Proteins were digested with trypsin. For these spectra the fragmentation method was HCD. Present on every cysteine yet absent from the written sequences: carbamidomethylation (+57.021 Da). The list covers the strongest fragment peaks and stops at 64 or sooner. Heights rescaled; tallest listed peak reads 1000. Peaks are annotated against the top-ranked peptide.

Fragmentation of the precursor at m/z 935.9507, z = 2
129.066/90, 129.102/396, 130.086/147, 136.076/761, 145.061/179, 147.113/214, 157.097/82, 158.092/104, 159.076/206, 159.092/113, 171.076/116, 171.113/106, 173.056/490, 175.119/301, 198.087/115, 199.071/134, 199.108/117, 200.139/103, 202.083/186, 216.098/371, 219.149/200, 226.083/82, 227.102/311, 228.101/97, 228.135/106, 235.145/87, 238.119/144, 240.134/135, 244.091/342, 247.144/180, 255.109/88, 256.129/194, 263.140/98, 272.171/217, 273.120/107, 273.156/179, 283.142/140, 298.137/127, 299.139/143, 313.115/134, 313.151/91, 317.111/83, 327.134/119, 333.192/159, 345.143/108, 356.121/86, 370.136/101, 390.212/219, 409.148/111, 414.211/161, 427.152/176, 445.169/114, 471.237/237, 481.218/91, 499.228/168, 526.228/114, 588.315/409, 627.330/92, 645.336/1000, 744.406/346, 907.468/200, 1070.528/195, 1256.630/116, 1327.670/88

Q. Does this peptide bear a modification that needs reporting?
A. No reportable modification.

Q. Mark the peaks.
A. 645.34 [y6], 136.08 [imm. Y], 173.06 [b2], 588.32 [y5], 129.10 [y1-H2O], 216.10 [a3], 744.41 [y7], 244.09 [b3], 390.21 [y3], 147.11 [y1], 159.08 [internal AS], 907.47 [y8], 1070.53 [y9], 256.13 [internal GPT], 202.08 [internal SGG], 145.06 [a2], 427.15 [b6-H2O], 333.19 [y2], 130.09 [y1-NH3], 238.12 [internal GPT-H2O], 299.14 [internal YY-CO], 313.12 [b4-H2O], 327.13 [internal YY], 199.11 [internal PT], 1256.63 [y11], 445.17 [b6], 526.23 [b7-H2O], 159.09 [imm. W], 273.12 [internal GASG], 171.11 [internal VA], 228.14 [internal GVA], 370.14 [b5-H2O], 263.14 [internal VY], 627.33 [y6-H2O], 313.15 [internal GPTG], 129.07 [internal GA], 1327.67 [y12], 235.15 [internal VY-CO], 157.10 [internal GV], 226.08 [b3-H2O]

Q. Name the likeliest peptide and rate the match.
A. DGASGGVASVYYVGPTGWK (prob. 99%)